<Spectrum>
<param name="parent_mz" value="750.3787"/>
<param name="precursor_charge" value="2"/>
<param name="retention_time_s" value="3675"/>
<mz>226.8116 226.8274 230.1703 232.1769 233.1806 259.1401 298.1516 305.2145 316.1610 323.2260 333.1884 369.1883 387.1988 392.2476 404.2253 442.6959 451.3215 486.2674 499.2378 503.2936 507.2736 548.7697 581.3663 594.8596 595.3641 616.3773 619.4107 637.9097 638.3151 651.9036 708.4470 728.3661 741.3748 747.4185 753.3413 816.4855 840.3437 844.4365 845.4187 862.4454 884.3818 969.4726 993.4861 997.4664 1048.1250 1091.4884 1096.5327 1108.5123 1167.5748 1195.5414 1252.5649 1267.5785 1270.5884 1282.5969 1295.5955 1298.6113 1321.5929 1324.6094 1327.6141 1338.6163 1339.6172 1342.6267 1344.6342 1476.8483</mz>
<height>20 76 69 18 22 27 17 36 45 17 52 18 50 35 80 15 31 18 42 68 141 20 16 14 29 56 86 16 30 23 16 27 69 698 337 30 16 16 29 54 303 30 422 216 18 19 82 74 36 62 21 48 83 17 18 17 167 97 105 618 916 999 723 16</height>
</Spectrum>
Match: [TMTpro]-SDMDMIVAGTR - 99%
Formula: C55[13C]7H107N15[15N]2O21S2
Bonds covered: 8 of 10
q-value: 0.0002
Protein: Polyribonucleotide nucleotidyltransferase (pnp, Q6MMS2)
Protein positions: 170-180
Taxon: Bdellovibrio bacteriovorus
Precursor neutral mass: 1498.743 Da
Assignments: y2-NH3+ 259.1401, cleaved tag 305.2145, y3-NH3+ 316.1610, y3+ 333.1884, y4-NH3+ 387.1988, b1+ 392.2476, y4+ 404.2253, y5-NH3+ 486.2674, y5+ 503.2936, b2+ 507.2736, y6+ 616.3773, b3+ 638.3151, parent-H2O++ 741.3748, y7+ 747.4185, b4+ 753.3413, y8-H2O+ 844.4365, y8-NH3+ 845.4187, y8+ 862.4454, b5+ 884.3818, a6+ 969.4726, y9+ 993.4861, b6+ 997.4664, y10-NH3+ 1091.4884, b7+ 1096.5327, y10+ 1108.5123, b8+ 1167.5748

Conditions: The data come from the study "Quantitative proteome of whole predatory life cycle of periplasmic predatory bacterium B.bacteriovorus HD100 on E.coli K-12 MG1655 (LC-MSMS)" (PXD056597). Sample organism: Bdellovibrio bacteriovorus HD100. Sample details: strain: HD100 and K-12 MG1655; material: cell pellet; genotype: wild type; medium: Ca/HEPES buffer. Digested with trypsin. The measurements were made on Orbitrap Fusion Lumos.